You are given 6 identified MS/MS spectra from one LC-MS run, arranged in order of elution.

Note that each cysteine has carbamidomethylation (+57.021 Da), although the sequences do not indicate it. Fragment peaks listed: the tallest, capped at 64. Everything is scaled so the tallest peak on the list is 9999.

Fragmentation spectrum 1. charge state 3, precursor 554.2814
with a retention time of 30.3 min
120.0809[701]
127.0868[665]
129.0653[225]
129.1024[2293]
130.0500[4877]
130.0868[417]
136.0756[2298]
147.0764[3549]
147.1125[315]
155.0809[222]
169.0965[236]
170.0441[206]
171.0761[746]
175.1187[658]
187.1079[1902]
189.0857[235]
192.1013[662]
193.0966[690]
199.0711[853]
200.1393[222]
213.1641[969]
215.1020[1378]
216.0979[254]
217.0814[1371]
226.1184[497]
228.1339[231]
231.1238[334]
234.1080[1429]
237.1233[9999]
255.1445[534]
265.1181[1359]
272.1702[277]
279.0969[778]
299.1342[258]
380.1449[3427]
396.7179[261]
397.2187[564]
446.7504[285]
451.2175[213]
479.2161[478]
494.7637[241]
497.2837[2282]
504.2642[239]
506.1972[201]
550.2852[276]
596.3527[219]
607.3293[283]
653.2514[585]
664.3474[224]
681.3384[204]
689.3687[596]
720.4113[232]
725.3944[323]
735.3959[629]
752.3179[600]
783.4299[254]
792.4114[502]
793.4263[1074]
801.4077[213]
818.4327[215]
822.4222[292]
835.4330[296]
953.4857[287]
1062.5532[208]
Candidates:
1. TYDVINKHQVGATSQ [90%]
Bonds covered: 6 of 14
Order not shown by the fragments: T1-Y2, I5-Q9, V10-T13
Peak identities:
147.0764,y1
234.1080,y2
265.1181,b2
380.1449,b3
479.2161,b4
550.2852,b9²⁺
129.0653,y1-H2O
130.0500,y1-NH3
216.0979,y2-H2O
217.0814,y2-NH3
953.4857,b8-H2O
237.1233,a2
451.2175,a4
171.0761,int. TS-H2O
187.1079,int. DV-CO
189.0857,int. TS
200.1393,int. IN-CO
215.1020,int. DV
228.1339,int. IN
279.0969,int. YD
136.0756,imm(Y)

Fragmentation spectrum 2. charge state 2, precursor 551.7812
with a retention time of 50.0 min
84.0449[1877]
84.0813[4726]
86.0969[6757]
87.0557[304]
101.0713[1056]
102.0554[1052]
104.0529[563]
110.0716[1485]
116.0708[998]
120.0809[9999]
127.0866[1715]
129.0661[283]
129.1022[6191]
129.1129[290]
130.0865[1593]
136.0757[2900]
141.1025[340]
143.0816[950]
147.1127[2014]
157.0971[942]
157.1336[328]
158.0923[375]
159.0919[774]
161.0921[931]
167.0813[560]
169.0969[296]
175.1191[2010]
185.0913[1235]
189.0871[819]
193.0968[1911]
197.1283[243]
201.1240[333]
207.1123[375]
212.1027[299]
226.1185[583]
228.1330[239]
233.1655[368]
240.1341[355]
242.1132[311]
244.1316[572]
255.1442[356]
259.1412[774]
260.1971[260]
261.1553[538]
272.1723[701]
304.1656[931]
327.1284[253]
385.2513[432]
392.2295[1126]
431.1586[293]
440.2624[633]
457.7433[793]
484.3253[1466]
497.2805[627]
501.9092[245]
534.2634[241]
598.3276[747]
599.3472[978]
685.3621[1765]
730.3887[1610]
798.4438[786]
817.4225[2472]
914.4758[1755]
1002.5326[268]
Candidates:
1. STPSMDVLPR [99%]
Bonds covered: 8 of 9
Order not shown by the fragments: S1-T2
Peak identities:
175.1191,y1
272.1723,y2
385.2513,y3
484.3253,y4
599.3472,y5
730.3887,y6
817.4225,y7
914.4758,y8
457.7433,y8²⁺
189.0871,b2
158.0923,y1-NH3
255.1442,y2-NH3
161.0921,a2
431.1586,int. PSMD
86.0969,imm(L/I)
104.0529,imm(M)
129.1129,imm(R)

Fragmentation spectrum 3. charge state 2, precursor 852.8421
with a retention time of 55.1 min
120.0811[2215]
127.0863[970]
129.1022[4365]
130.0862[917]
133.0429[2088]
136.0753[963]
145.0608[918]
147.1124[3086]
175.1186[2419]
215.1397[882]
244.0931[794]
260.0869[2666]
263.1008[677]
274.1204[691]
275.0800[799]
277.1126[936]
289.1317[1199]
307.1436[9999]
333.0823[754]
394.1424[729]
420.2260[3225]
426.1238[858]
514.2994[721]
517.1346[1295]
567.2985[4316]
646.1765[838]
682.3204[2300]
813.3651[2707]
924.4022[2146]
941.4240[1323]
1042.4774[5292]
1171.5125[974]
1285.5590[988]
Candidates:
1. SGDCNETQMDFLCK [90%]
Bonds covered: 12 of 13
Order not shown by the fragments: S1-G2
Peak identities:
147.1124,y1
307.1436,y2
420.2260,y3
567.2985,y4
682.3204,y5
813.3651,y6
941.4240,y7
1042.4774,y8
1171.5125,y9
1285.5590,y10
145.0608,b2
260.0869,b3
129.1022,y1-H2O
130.0862,y1-NH3
289.1317,y2-H2O
924.4022,y7-NH3
517.1346,b5-NH3
646.1765,b6-NH3
244.0931,int. NE
263.1008,int. DF
274.1204,int. LC
275.0800,int. CN
394.1424,int. MDF
120.0811,imm(F)
133.0429,imm(C(cam))

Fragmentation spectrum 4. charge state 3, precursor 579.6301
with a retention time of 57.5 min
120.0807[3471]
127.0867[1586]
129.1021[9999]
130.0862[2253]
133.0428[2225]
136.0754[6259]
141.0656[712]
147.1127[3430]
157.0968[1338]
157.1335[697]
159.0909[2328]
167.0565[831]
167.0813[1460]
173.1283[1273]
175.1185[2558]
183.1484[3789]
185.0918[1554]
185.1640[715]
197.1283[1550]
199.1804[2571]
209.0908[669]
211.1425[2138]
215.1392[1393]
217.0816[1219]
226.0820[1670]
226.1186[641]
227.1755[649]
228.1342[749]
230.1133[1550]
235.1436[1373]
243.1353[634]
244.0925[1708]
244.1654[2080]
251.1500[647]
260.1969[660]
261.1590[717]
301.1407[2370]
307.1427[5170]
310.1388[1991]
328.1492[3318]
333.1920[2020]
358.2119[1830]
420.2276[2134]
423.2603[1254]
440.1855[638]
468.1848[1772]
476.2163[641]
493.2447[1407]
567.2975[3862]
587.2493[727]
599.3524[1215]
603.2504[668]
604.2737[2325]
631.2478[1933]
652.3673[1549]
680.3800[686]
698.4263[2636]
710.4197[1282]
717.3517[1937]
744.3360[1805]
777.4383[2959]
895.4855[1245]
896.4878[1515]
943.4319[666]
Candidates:
1. KMTDQINEPIFLCK [99%]
Bonds covered: 9 of 13
Order not shown by the fragments: K1-D4, N7-E8
Peak identities:
147.1127,y1
307.1427,y2
420.2276,y3
567.2975,y4
680.3800,y5
777.4383,y6
476.2163,b4
604.2737,b5
717.3517,b6
129.1021,y1-H2O
130.0862,y1-NH3
587.2493,b5-NH3
333.1920,a3
358.2119,int. PIF
120.0807,imm(F)
133.0428,imm(C(cam))

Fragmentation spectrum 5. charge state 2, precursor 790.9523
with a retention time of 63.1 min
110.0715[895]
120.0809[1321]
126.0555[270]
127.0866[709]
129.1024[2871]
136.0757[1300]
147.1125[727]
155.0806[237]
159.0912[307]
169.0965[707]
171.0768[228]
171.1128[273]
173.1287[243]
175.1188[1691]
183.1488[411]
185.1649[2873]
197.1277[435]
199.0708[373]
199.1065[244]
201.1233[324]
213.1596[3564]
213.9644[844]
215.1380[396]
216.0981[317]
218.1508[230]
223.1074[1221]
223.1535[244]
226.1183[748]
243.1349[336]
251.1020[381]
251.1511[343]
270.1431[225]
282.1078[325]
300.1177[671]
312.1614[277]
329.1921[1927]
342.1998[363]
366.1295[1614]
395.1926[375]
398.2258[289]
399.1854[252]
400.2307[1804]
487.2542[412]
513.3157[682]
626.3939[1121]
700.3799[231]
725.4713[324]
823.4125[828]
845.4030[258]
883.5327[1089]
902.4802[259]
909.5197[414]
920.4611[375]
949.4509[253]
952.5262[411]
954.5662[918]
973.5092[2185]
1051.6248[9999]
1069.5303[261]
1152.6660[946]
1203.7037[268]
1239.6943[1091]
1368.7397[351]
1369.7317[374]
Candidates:
1. VLESTPAGTVLLAPGR [99%]
Bonds covered: 12 of 15
Order not shown by the fragments: V1-L2, G8-T9, P14-G15
Peak identities:
175.1188,y1
329.1921,y3
400.2307,y4
513.3157,y5
626.3939,y6
725.4713,y7
883.5327,y9
954.5662,y10
1051.6248,y11
1152.6660,y12
1239.6943,y13
1368.7397,y14
213.1596,b2
342.1998,b3
312.1614,y3-NH3
185.1649,a2
127.0866,int. PG-CO
155.0806,int. PG
169.0965,int. PA
171.1128,int. TP-CO
173.1287,int. TV-CO
199.1065,int. TP
201.1233,int. TV
215.1380,int. LE-CO
226.1183,int. PAG
243.1349,int. LE
270.1431,int. TPA
1369.7317,y14 iso1

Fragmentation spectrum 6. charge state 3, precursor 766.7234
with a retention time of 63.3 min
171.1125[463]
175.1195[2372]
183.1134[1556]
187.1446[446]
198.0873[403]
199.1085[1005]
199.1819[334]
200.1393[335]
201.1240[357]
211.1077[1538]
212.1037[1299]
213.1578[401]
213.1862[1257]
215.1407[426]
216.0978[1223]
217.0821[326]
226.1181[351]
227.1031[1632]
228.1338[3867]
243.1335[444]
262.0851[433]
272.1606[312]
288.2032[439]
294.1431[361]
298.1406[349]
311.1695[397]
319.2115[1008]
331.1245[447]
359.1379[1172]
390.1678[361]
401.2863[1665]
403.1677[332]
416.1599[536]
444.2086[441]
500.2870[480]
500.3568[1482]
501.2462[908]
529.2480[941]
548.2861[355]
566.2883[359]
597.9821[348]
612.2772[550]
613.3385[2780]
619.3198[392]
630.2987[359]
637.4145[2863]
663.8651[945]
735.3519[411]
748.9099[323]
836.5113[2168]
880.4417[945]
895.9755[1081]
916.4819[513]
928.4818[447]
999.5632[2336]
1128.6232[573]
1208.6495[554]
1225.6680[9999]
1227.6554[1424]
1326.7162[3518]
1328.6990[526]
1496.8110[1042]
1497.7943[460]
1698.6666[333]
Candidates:
1. LNTDPNM[Oxidation]GLTPEYAQHVLLR [99%]
Bonds covered: 13 of 19
Order not shown by the fragments: L1-N2, T3-D4, P5-M7, G8-L9, A14-Q15
Peak identities:
175.1195,y1
288.2032,y2
401.2863,y3
500.3568,y4
637.4145,y5
319.2115,y5²⁺
836.5113,y7
999.5632,y8
500.2870,y8²⁺
1128.6232,y9
1225.6680,y10
613.3385,y10²⁺
1326.7162,y11
663.8651,y11²⁺
1496.8110,y13
748.9099,y13²⁺
228.1338,b2
444.2086,b4
1208.6495,y10-NH3
211.1077,b2-NH3
311.1695,b3-H2O
200.1393,a2
171.1125,int. GL
187.1446,int. LT-CO
198.0873,int. NT-H2O
199.1085,int. TP
212.1037,int. PN
213.1578,int. VL
215.1407,int. LT
216.0978,int. NT
217.0821,int. TD
227.1031,int. PE
262.0851,int. NM[Oxidation]
272.1606,int. GLT
331.1245,int. NTD
359.1379,int. PNM[Oxidation]
390.1678,int. PEY
416.1599,int. PNM[Oxidation]G
529.2480,int. PNM[Oxidation]GL

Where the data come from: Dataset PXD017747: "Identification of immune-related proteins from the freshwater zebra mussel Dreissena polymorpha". The material is from Dreissena polymorpha. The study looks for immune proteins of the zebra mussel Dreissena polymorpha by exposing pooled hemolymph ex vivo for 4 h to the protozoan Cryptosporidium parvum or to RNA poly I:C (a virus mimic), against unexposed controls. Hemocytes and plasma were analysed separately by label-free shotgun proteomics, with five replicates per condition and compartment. The proteins underwent trypsin digestion. Instrument: Q Exactive HF.